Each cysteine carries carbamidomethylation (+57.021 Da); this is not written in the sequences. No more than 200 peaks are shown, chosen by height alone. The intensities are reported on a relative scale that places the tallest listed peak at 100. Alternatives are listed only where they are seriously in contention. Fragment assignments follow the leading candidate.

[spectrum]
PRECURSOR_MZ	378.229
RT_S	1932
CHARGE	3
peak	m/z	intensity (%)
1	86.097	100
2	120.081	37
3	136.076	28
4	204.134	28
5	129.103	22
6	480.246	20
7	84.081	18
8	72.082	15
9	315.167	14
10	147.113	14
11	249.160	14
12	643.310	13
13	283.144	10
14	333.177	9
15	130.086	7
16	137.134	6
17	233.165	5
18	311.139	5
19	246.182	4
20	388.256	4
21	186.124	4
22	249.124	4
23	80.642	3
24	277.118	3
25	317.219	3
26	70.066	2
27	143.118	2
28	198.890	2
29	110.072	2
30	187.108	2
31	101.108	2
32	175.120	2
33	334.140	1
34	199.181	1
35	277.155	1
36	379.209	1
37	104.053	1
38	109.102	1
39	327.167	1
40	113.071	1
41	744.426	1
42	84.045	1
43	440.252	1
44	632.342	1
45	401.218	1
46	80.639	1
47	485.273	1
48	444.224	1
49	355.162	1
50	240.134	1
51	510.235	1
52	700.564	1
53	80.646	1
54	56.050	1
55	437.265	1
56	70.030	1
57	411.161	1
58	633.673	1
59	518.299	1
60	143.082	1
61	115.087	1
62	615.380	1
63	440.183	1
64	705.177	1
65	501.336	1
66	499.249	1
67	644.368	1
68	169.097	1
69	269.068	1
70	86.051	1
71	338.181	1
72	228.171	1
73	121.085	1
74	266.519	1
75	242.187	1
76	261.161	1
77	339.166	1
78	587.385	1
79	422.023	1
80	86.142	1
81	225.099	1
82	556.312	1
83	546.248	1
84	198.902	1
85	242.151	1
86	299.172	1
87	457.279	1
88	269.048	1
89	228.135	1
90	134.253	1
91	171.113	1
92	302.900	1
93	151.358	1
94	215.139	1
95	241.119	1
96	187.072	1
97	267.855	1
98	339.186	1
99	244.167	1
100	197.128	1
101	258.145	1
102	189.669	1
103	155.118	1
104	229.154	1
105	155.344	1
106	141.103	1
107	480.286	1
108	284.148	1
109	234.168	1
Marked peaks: 147.113 (y1), 246.182 (y2), 317.219 (y3), 388.256 (y4), 501.336 (y5), 615.380 (y6), 744.426 (y7), 261.161 (b2), 518.299 (b4), 632.342 (b5), 129.103 (y1-H2O), 130.086 (y1-NH3), 228.171 (y2-H2O), 229.154 (y2-NH3), 186.124 (b3-H2O^2+), 485.273 (b9-NH3^2+), 233.165 (a2), 115.087 (internal AA-CO), 143.082 (internal AA), 143.118 (internal AV-CO), 171.113 (internal AV), 228.135 (internal NL), 240.134 (internal KE-H2O), 242.151 (internal AAV), 242.187 (internal IK), 258.145 (internal KE), 299.172 (internal NLA), 72.082 (immonium V), 84.045 (immonium E-H2O), 84.081 (immonium K-NH3), 86.097 (immonium L/I), 101.108 (immonium K), 120.081 (immonium F), 121.085 (immonium F M+1), 234.168 (a2 M+1)
Sequence: FIKENLAAVK
Probability: 99%
Monoisotopic mass: 1131.6652 Da
Explained intensity: 55%
Cleavages seen: 8 of 9
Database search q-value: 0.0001
Source protein: Serine--tRNA ligase (serS, A0A0B7GRK3)
Position in protein: 10-19

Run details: The sample: organism: Treponema phagedenis; material: cell pellet. Proteins were digested with trypsin. Instrument | Q Exactive.